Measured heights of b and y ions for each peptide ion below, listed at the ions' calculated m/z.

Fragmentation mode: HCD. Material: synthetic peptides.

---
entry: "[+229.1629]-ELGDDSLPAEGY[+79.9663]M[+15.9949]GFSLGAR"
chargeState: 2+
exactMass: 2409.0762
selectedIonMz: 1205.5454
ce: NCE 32
msms:
  959.488: 999  # b7
  759.372: 929  # b5
  644.345: 699  # b4
  846.404: 480  # b6
  359.213: 420  # b1
  1451.603: 360  # y13
  472.297: 270  # b2
  1256.621: 240  # b10
  175.119: 200  # y1
  303.178: 180  # y3
  1127.578: 140  # b9
  1154.470: 140  # y10
  503.294: 130  # y5
  1651.719: 120  # y15
  416.262: 110  # y4
  707.383: 90  # y7
  650.362: 80  # y6
  529.318: 60  # b3
  1556.672: 60  # b12
  246.156: 50  # y2
  1056.541: 50  # b8
  1766.745: 50  # y16

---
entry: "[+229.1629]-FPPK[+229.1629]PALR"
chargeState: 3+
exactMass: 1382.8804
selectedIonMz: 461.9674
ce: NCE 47
msms:
  175.119: 999  # y1
  377.239: 959  # b1
  464.805: 440  # b4(2+)
  504.332: 400  # y7(2+)
  455.805: 300  # y6(2+)
  910.604: 120  # y6
  474.291: 70  # b2
  288.203: 50  # y2
  359.240: 50  # y3
  1007.656: 50  # y7
  407.279: 30  # y5(2+)
  548.850: 20  # b6(2+)
  813.551: 20  # y5
  228.650: 10  # y4(2+)
  513.331: 10  # b5(2+)

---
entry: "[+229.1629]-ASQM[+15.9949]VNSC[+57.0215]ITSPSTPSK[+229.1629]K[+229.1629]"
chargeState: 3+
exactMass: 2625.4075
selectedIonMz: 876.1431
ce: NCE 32
msms:
  601.879: 999  # y7(2+)
  917.618: 629  # y4
  459.313: 529  # y4(2+)
  1202.751: 519  # y7
  645.395: 500  # y8(2+)
  695.919: 290  # y9(2+)
  762.402: 240  # b5
  509.837: 210  # y5(2+)
  663.333: 160  # b4
  1289.783: 160  # y8
  376.276: 150  # y1
  516.298: 150  # b3
  1123.507: 150  # b8
  963.477: 140  # b7
  1390.831: 130  # y9
  301.207: 120  # b1
  933.014: 110  # y13(2+)
  1105.698: 110  # y6
  388.239: 100  # b2
  1018.666: 100  # y5
  752.461: 90  # y10(2+)
  832.476: 80  # y11(2+)
  982.548: 70  # y14(2+)
  733.534: 60  # y2
  1337.639: 50  # b10
  1424.671: 50  # b11
  367.270: 30  # y2(2+)
  820.566: 30  # y3

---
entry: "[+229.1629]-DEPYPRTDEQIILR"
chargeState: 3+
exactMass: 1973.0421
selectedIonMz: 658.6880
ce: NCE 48
msms:
  474.240: 999  # b2
  175.119: 829  # y1
  345.197: 819  # b1
  602.296: 300  # b8(2+)
  571.292: 270  # b3
  734.356: 210  # b4
  771.472: 150  # y6
  666.817: 120  # b9(2+)
  288.203: 110  # y2
  642.430: 100  # y5
  730.846: 100  # b10(2+)
  401.287: 80  # y3
  514.371: 60  # y4
  987.510: 60  # b6
  886.499: 50  # y7
  494.258: 30  # b6(2+)
  620.854: 30  # y10(2+)
  750.912: 30  # y12(2+)
  831.409: 20  # b5
  1203.584: 20  # b8

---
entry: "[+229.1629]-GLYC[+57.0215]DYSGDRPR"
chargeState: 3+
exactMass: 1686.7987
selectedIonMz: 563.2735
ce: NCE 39
msms:
  425.712: 999  # y7(2+)
  838.397: 879  # b5
  214.640: 749  # y3(2+)
  400.276: 679  # b2
  175.119: 500  # y1
  272.172: 380  # y2
  563.339: 280  # b3
  428.273: 180  # y3
  687.353: 140  # y6
  723.370: 140  # b4
  287.192: 130  # b1
  1260.540: 100  # b9
  600.321: 80  # y5
  644.772: 70  # y10(2+)
  850.417: 70  # y7
  344.180: 60  # y6(2+)
  757.351: 60  # b11(2+)
  300.664: 30  # y5(2+)
  708.824: 30  # b10(2+)
  1001.460: 30  # b6

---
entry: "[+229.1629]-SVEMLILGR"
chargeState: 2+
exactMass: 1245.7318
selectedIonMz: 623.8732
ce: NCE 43
msms:
  676.354: 999  # b4
  789.438: 739  # b5
  545.313: 709  # b3
  175.119: 589  # y1
  317.202: 330  # b1
  702.433: 230  # y6
  902.522: 180  # b6
  232.140: 170  # y2
  416.271: 170  # b2
  345.224: 120  # y3
  831.476: 110  # y7
  458.309: 100  # y4
  930.544: 100  # y8
  571.393: 70  # y5

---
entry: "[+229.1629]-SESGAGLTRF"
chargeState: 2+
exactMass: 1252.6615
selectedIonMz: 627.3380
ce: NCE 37
msms:
  718.357: 999  # b6
  831.441: 410  # b7
  808.431: 320  # y8
  661.335: 300  # b5
  544.799: 280  # b9(2+)
  590.298: 210  # b4
  446.245: 180  # b2
  932.489: 160  # b8
  317.202: 130  # b1
  937.474: 130  # y9
  721.399: 100  # y7
  533.277: 90  # b3
  593.341: 50  # y5
  166.086: 40  # y1
  322.187: 40  # y2
  423.235: 40  # y3
  664.378: 40  # y6
  536.319: 20  # y4
  469.241: 10  # y9(2+)

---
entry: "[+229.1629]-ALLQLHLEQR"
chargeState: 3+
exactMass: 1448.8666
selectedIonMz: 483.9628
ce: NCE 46
msms:
  414.291: 999  # b2
  301.207: 659  # b1
  527.375: 490  # b3
  303.178: 310  # y2
  655.434: 280  # b4
  545.304: 250  # y4
  175.119: 230  # y1
  682.363: 120  # y5
  432.220: 100  # y3
  341.685: 40  # y5(2+)
  768.518: 40  # b5
  795.447: 40  # y6
  923.506: 20  # y7